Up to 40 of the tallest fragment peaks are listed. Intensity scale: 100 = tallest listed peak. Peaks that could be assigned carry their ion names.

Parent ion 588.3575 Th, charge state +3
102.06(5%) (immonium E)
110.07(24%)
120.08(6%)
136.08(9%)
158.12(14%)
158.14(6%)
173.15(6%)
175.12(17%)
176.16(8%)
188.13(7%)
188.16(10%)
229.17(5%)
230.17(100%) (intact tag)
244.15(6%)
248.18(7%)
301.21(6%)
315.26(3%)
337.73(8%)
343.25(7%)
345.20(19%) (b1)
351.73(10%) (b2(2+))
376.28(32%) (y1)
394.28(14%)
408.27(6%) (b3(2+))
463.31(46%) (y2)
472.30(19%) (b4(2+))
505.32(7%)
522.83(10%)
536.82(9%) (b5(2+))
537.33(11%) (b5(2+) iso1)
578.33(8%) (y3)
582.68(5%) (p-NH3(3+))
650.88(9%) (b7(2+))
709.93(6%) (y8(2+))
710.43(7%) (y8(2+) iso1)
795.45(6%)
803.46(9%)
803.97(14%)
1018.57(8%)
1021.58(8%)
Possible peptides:
#1 [+229.1629]-DK[+229.1629]IQEIN[+0.9840]SK[+229.1629] (confidence 99%)
Modified residues: a TMT 6/10/11-plex tag on the N-terminus, a TMT 6/10/11-plex tag on K2, deamidation on N7 and a TMT 6/10/11-plex tag on K9
Elemental formula: C69[13C]12H138N15[15N]3O24
Calculated monoisotopic mass: 1762.0445 Da
Error: +3.5 ppm
Share of listed intensity explained: 56%
Backbone bonds with an ion: 8 of 8
Protein's organism: Mus musculus
Observed mass: 1762.051 Da
Residues the ladder does not order: none

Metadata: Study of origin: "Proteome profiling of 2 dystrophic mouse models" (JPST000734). Organism: Mus musculus. The proteins were cleaved with trypsin. Acquired on Q Exactive with HCD.